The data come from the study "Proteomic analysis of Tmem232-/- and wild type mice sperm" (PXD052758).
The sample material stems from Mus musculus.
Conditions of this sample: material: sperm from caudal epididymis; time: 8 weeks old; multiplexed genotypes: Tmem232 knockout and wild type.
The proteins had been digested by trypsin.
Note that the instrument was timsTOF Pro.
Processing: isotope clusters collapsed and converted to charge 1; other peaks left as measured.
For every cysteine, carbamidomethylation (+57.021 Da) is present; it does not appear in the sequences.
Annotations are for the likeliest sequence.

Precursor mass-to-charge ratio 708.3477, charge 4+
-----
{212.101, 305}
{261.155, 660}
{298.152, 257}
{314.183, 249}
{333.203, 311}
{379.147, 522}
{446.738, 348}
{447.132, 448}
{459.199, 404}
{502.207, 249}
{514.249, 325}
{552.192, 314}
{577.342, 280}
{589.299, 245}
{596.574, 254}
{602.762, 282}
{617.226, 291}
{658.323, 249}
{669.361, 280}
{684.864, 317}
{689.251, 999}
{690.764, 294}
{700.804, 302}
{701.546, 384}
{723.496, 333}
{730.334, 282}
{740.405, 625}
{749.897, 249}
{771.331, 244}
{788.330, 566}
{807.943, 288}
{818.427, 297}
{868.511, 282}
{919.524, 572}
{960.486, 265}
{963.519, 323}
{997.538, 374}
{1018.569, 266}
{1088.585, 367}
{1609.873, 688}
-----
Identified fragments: 740.405 (y6), 868.511 (y7), 997.538 (y8), 1609.873 (y14), 689.251 (b6), 788.330 (b7), 447.132 (SEDD internal)
Rank 1: LESEDDVSQAFLEAVAEEKPHVKPY - 0.90
Formula: C126H192N30O44
Theoretical neutral mass: 2829.3709 Da
Precursor mass error: -3.2 ppm
Backbone bonds with an ion: 6 of 24
Termini: one end was not made by the enzyme